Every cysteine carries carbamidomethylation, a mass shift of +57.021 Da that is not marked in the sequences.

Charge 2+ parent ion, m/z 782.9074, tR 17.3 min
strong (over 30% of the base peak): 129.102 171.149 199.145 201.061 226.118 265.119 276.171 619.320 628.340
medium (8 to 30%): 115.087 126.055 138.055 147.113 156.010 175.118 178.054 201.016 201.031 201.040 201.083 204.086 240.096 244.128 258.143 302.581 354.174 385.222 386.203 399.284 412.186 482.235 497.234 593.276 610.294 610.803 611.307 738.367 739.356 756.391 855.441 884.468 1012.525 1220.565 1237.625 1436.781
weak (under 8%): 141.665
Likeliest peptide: VVEPQQQQPQQQK
Match confidence: 99%
Lower-ranked matches: -
Modified residues: none
Formula: C66H109N21O23
Calculated monoisotopic mass: 1563.8005 Da
Precursor mass error: -0.2 ppm
Intensity explained: 46%
Backbone bonds with an ion: 7 of 12
Species: Tenebrio molitor
Observed mass: 1563.800 Da
Stretches of unproven order: P4-Q5, P9-Q12
Peak annotations: 147.11 y1, 628.34 y5, 756.39 y6, 884.47 y7, 1012.53 y8, 1237.63 y10, 619.32 y10 2+, 199.15 b2, 129.10 y1-H2O, 258.14 y2-NH3, 385.22 y3-H2O, 386.20 y3-NH3, 611.31 y5-NH3, 610.80 y10-NH3 2+, 171.15 a2, 354.17 internal-PQQ, 482.24 internal-PQQQ, 610.29 internal-PQQQQ

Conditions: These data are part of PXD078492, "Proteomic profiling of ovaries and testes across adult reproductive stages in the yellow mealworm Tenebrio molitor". The sample material stems from Tenebrio molitor. The sample: material: ovary; time: 1 days post-eclosion. Proteolytic enzyme: trypsin. The mass spectrometer used was Q Exactive HF, with HCD as the fragmentation method.